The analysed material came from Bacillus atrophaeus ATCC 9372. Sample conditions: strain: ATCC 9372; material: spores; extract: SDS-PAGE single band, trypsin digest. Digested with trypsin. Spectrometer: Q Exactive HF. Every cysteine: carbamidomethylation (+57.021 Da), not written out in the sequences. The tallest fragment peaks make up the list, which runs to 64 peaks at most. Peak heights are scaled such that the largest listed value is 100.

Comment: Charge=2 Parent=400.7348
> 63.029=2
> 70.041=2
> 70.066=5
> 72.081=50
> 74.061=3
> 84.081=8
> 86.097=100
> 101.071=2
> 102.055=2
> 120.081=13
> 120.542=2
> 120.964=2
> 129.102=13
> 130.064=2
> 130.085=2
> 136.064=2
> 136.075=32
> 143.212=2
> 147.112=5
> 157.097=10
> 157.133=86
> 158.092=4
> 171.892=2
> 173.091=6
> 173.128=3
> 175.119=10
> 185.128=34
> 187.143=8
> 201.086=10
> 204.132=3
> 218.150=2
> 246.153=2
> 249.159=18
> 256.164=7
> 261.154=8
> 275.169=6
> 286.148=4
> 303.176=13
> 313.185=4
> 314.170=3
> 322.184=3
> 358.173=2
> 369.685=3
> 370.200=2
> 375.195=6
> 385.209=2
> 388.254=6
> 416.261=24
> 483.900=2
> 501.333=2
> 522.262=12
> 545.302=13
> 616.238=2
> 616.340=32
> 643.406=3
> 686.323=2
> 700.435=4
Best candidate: ALAELGAR
Match confidence: high, 99%
Formula: C34H61N11O11
Calculated monoisotopic mass: 799.4552 Da
Share of listed intensity explained: 57%
Backbone bonds with an ion: 6 of 7
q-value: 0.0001
Protein: 2,3-dihydro-2,3-dihydroxybenzoate dehydrogenase (BATR1942_13820, A0ABN3ZC78)
Protein's organism: Bacillus atrophaeus
Fragment assignments: 175.12 y1; 246.15 y2; 303.18 y3; 416.26 y4; 545.30 y5; 616.34 y6; 185.13 b2; 256.16 b3; 385.21 b4; 158.09 y1-NH3; 286.15 y3-NH3; 157.13 a2; 173.09 AE-CO internal; 201.09 AE internal; 314.17 LAE internal; 86.10 L/I immonium; 102.06 E immonium